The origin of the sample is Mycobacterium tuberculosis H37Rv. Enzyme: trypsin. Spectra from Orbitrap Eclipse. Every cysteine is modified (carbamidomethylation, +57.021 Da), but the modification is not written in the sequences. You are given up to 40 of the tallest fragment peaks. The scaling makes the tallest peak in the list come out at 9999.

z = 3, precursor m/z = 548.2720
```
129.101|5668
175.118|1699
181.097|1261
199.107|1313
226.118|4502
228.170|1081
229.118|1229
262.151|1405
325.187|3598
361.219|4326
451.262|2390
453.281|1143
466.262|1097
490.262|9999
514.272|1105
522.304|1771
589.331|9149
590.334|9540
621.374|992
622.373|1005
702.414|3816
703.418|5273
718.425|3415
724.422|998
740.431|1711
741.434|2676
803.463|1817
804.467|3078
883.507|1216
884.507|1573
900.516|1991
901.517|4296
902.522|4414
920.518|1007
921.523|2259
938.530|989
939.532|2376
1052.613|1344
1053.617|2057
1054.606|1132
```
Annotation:
* 175.118 = y1
* 522.304 = y4
* 621.374 = y5
* 718.425 = y6
Likeliest peptide: EAHEQCGLPVTVFR
Confidence: 0.90
Monoisotopic mass: 1641.7933 Da
Backbone bonds with an ion: 4 of 13
From protein: Carboxylic acid reductase (car, Q50631)
Order not shown by the fragments: E1-L8, T11-F13
Another precursor seems to contribute: KVPQVSTPTLVEVSR, charge 3, m/z 547.32; its peaks: b2 228.170, y2 262.151, y3 361.219, b4 453.281, y4 490.262, y5 589.331, y6 702.414, b7 740.431, y7 803.463, y8 900.516, b9 938.530